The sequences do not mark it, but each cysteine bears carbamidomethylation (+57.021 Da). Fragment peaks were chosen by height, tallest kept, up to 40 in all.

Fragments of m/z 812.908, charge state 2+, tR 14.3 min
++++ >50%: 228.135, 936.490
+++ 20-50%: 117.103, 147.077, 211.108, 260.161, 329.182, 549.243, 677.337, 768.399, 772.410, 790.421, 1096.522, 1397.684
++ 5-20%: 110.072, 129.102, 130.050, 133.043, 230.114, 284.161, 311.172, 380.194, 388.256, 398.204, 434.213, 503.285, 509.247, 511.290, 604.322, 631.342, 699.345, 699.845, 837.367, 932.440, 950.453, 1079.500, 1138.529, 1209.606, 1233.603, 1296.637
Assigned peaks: [(110.072, "imm. H"), (130.050, "y1-NH3"), (133.043, "imm. C(cam)"), (147.077, "y1"), (211.108, "b2-NH3"), (228.135, "b2"), (230.114, "int(QT)"), (260.161, "y2"), (311.172, "b3-H2O"), (329.182, "b3"), (388.256, "y3"), (398.204, "b4-H2O"), (434.213, "int(PAHQ)"), (503.285, "y4"), (509.247, "int(HQDK)"), (511.290, "b5-H2O"), (549.243, "int(PAHQD)"), (631.342, "y5"), (677.337, "int(PAHQDK)"), (699.345, "y12++"), (699.845, "y12++ 13C"), (768.399, "y6"), (936.490, "y8"), (1079.500, "y9-NH3"), (1096.522, "y9"), (1209.606, "y10"), (1296.637, "y11"), (1397.684, "y12")]
Peptide call: VQTSLCPAHQDKLQ
Estimated probability: 99%
Mods: only the fixed ones
Explained intensity: 77%
Species: Homo sapiens
Specificity: one end was not made by the enzyme
Stretches of unproven order: V1-Q2, P7-A8

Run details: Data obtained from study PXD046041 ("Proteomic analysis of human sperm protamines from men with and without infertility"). Organism(s): Homo sapiens. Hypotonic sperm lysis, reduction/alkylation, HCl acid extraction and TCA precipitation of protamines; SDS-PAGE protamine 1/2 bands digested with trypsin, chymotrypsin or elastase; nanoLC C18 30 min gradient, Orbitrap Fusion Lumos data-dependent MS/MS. Sample details: material: sperm; extract: acid-extracted protamines, gel bands of protamine 1 and 2. Digestion protease: trypsin. Instrument: Orbitrap Fusion Lumos.